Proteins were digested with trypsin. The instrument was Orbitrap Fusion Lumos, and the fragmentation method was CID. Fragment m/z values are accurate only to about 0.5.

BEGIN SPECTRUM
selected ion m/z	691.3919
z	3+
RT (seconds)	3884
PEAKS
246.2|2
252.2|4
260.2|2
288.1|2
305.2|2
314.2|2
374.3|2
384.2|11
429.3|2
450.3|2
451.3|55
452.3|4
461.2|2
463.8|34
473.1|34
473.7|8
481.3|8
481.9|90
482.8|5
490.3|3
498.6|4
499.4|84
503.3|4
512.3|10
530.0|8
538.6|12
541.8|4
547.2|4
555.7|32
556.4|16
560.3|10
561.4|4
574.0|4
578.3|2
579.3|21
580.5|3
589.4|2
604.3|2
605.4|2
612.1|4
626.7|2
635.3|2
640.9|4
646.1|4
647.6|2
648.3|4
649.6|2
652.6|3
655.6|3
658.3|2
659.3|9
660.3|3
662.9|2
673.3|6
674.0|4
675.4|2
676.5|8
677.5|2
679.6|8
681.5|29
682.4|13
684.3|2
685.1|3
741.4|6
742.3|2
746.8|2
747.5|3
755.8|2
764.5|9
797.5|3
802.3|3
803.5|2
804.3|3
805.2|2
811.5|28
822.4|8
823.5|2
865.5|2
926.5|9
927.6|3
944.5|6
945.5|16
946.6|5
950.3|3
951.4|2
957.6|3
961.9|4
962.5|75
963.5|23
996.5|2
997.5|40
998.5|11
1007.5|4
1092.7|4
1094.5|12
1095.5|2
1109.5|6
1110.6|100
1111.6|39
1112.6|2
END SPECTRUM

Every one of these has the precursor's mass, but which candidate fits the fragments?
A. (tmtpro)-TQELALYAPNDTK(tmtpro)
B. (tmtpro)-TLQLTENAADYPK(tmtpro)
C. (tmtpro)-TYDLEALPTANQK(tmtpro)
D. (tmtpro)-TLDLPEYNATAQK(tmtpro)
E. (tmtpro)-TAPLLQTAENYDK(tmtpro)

The answer is C.

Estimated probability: 99%
Peak annotations: 1110.6 b7 | 481.9 y6++ | 499.4 b6++ | 962.5 y6 | 451.3 y1 | 997.5 b6 | 1111.6 b7 isotope | 463.8 b5++ | 555.7 b7++ | 681.5 b10-H2O++ | 811.5 b12++ | 963.5 y6 isotope | 579.3 y2 | 945.5 y6-NH3 | 538.6 y7++ | 998.5 b6 isotope | 926.5 b5 | 764.5 y4 | 946.6 y6-NH3 isotope | 574.0 y8++ | 452.3 y1 isotope | 797.5 b4 | 927.6 b5 isotope | 580.5 y2 isotope | 865.5 y5 | 684.3 b3